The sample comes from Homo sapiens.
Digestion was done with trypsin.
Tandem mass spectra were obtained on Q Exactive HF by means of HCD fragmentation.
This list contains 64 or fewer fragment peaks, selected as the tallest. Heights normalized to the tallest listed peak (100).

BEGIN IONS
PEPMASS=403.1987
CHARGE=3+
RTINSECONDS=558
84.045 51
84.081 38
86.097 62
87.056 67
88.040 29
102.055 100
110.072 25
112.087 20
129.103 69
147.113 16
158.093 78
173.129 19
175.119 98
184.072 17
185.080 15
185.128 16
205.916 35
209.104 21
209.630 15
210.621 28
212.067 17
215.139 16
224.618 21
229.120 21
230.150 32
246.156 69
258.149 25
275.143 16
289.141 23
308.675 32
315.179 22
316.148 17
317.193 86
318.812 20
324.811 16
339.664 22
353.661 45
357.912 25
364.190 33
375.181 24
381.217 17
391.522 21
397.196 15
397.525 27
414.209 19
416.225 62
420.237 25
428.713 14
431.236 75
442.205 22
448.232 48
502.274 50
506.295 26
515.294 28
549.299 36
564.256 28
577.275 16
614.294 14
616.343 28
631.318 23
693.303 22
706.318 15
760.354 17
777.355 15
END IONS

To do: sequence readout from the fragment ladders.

Precursor: m/z 403.1987; charge: 3+; neutral mass: 1206.574 Da.

The y ions, taken from the C-terminus, build up from water plus a proton (19.018):
y1 175.119: +156.101 = R
y2 246.156: +71.037 = A
y3 317.193: +71.037 = A
y4 431.236: +114.043 = N
y5 502.274: +71.038 = A
y6 631.318: +129.044 = E
y7 760.354: +129.036 = E
Gap from the last y ion to MH+: 447.23 = a gap, not read here

The b ions, taken from the N-terminus, build up from a proton (1.007):
b 448.232: +447.225 = a gap, not read here
b 577.275: +129.043 = E
b 706.318: +129.043 = E
b 777.355: +71.037 = A

Partial sequence: [447.225]EEANAAR.

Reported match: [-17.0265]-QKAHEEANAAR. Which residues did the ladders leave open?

447.225 = [-17.0265]-QKAH (calculated 447.223)
Its calculated mass is 1206.574 Da, and the precursor gives 1206.574.

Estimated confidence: very high
Ions assigned:
m/z 84.045: a1
m/z 84.081: imm K-NH3
m/z 87.056: imm N
m/z 102.055: imm E
m/z 110.072: imm H
m/z 112.087: imm R-NH3
m/z 158.093: y1-NH3
m/z 175.119: y1
m/z 209.104: internal AH
m/z 224.618: b4 2+
m/z 246.156: y2
m/z 289.141: b5 2+
m/z 317.193: y3
m/z 353.661: b6 2+
m/z 397.196: parent-H2O 3+
m/z 397.525: parent-NH3 3+
m/z 414.209: y4-NH3
m/z 420.237: a4
m/z 431.236: y4
m/z 448.232: b4
m/z 502.274: y5
m/z 577.275: b5
m/z 614.294: y6-NH3
m/z 631.318: y6
m/z 706.318: b6
m/z 760.354: y7
m/z 777.355: b7